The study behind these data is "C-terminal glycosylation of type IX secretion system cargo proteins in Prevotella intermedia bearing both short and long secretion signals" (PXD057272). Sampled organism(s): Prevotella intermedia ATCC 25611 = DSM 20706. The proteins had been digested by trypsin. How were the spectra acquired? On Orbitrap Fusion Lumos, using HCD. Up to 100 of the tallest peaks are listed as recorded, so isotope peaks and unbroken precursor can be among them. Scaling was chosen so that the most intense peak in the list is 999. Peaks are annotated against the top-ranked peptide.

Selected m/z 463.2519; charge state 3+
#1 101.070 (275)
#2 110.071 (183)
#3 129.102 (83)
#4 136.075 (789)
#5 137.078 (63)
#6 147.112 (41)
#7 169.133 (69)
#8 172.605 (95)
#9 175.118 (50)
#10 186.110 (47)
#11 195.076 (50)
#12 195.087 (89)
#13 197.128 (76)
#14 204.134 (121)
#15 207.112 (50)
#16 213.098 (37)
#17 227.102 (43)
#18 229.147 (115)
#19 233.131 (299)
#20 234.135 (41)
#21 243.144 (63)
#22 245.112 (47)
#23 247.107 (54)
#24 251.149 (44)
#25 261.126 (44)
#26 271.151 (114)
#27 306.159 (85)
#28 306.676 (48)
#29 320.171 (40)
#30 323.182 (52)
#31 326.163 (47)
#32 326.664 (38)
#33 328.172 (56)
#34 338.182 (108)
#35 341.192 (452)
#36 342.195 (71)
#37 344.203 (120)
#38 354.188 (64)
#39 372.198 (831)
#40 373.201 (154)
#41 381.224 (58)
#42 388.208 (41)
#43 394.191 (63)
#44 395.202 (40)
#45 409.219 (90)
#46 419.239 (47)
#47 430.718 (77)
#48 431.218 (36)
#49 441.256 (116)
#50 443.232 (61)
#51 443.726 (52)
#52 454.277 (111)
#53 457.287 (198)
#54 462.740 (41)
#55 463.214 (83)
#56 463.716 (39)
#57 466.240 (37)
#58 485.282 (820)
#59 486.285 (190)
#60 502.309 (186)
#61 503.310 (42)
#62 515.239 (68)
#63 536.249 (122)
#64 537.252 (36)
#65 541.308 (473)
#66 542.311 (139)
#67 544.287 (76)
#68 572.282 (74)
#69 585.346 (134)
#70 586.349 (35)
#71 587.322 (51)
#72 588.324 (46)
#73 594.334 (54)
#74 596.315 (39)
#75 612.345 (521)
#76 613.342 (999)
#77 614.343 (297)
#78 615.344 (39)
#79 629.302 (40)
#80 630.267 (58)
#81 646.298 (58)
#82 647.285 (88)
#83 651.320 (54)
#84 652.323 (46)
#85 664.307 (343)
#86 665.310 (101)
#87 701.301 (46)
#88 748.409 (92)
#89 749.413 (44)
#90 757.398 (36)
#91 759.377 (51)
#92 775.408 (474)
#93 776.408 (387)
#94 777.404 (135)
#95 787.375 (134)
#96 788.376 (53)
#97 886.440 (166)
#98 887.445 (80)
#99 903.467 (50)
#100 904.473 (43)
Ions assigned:
- 613.34: b5
- 372.20: b3
- 485.28: b4
- 136.08: Y immonium
- 612.35: y6
- 775.41: y7
- 541.31: y5
- 341.19: y3
- 776.41: y7 iso1
- 614.34: b5 iso1
- 101.07: Q immonium
- 457.29: a4
- 486.29: b4 iso1
- 110.07: H immonium
- 886.44: y8-NH3
- 373.20: b3 iso1
- 542.31: y5 iso1
- 777.40: y7 iso2
- 585.35: a5
- 204.13: y2
- 344.20: a3
- 271.15: b2
- 454.28: y4
- 338.18: int(SLH)
- 409.22: int(ASLH)
- 195.09: int(HG)
- 129.10: y1-H2O
- 887.45: y8-NH3 iso1
- 342.20: y3 iso1
- 354.19: b3-H2O
- 243.14: b4²⁺
- 137.08: Y immonium iso1
- 443.23: y8-H2O²⁺
- 594.33: y6-H2O
- 323.18: y3-H2O
- 443.73: y8-NH3²⁺
- 759.38: b6-NH3
- 903.47: y8
- 306.68: y6²⁺
- 251.15: int(LH)
- 904.47: y8 iso1
- 147.11: y1
- 388.21: y7²⁺
- 395.20: int(SLHG)
- 320.17: int(SLH-H2O)
- 596.32: b5-NH3
- 615.34: b5 iso2
- 757.40: y7-H2O
- 586.35: a5 iso1
Candidates, best first:
1. RNTLQYASLHGK (0.99)
PTMs: none
Monoisotopic mass: 1386.7368 Da
Error: -2.1 ppm
Intensity explained: 72%
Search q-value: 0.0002
Residues the ladder does not order: R1-N2